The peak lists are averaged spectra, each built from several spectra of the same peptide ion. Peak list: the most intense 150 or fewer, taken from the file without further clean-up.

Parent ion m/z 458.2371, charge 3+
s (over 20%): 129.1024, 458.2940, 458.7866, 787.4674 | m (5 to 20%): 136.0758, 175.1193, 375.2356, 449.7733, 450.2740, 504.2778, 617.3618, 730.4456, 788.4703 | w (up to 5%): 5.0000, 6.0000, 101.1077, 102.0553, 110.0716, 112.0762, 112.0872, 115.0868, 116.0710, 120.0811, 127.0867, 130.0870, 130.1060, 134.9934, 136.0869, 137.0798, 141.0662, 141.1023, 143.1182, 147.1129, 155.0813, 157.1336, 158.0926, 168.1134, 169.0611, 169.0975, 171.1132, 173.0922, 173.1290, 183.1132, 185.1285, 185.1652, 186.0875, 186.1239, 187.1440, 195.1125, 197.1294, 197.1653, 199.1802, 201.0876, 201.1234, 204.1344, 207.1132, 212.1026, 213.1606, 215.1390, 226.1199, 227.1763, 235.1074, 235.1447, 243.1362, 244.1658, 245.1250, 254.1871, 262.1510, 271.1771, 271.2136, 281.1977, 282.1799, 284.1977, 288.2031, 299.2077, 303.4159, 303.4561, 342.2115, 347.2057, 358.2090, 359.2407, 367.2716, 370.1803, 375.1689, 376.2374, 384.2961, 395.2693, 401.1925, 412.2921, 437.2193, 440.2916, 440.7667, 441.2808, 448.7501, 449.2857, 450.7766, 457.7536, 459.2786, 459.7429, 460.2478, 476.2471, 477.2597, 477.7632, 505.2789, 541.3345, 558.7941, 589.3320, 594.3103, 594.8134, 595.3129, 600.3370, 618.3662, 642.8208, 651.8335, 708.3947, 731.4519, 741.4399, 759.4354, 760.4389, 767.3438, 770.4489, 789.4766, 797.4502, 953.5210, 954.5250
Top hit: ANAYGHGLIETAR (50%); else ANAYGHGLLETAR (50%)
Interpreted peaks for the first candidate: 102.0553 = imm E; 110.0716 = imm H; 112.0872 = imm R-NH3; 136.0758 = imm Y; 137.0798 = imm Y isotope; 158.0926 = a2; 169.0611 = b2-NH3; 175.1193 = y1; 186.0875 = b2; 347.2057 = y3; 448.7501 = y8 2+; 476.2471 = y4; 477.2597 = y9 2+; 477.7632 = y9 2+ isotope; 558.7941 = y10 2+; 589.3320 = y5; 594.3103 = y11 2+; 594.8134 = y11 2+ isotope; 595.3129 = y11 2+ 2nd isotope; 642.8208 = y12-NH3 2+; 759.4354 = y7; 760.4389 = y7 isotope; 767.3438 = b8-NH3; 953.5210 = y9; 954.5250 = y9 isotope

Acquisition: The sample was taken from Escherichia coli. MS2 fragmentation method: HCD.